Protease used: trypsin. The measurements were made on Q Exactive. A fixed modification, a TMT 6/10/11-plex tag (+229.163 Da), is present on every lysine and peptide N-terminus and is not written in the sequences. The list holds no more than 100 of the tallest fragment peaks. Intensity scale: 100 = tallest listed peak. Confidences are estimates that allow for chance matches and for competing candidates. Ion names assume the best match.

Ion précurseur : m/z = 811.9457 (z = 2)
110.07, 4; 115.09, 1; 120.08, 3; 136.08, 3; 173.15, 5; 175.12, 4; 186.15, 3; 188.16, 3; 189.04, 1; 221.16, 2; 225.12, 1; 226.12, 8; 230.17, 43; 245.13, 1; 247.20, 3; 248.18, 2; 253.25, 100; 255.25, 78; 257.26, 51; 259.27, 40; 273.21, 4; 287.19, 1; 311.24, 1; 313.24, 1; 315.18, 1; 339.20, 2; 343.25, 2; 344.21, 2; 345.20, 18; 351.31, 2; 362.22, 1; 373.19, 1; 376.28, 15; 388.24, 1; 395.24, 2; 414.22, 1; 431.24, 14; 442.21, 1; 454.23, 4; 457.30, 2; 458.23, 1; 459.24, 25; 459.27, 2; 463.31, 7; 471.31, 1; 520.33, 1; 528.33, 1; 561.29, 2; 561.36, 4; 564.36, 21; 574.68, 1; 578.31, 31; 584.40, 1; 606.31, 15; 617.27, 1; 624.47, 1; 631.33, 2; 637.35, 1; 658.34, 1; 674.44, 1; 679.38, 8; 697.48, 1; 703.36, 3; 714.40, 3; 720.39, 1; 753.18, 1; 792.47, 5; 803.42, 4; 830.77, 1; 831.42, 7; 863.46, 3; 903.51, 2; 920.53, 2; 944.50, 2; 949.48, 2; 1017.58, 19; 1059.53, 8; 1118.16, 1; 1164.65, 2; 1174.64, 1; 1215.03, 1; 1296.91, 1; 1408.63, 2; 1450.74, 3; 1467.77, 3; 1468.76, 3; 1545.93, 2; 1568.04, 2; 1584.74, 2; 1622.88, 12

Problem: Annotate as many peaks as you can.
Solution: y1+ at 376.28, y2+ at 463.31, y3+ at 564.36, y4+ at 679.38, y5+ at 792.47, y6+ at 920.53, y7+ at 1017.58, y8+ at 1164.65, b1+ at 345.20, b2+ at 459.24, b3+ at 606.31, b4+ at 703.36, b5+ at 831.42, b6+ at 944.50, b7+ at 1059.53, y6-NH3+ at 903.51, b2-NH3+ at 442.21, a2+ at 431.24, a3+ at 578.31, a5+ at 803.42, prec+ at 1622.88, int. PQL at 339.20, int. FPQ at 373.19, int. PQLD at 454.23, imm F at 120.08, intact tag at 230.17

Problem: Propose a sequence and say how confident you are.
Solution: DNFPQLDTSK (0.99)

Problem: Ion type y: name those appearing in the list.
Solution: y1, y2, y3, y4, y5, y6, y7 and y8.

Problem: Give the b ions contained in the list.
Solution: b1, b2, b3, b4, b5, b6 and b7.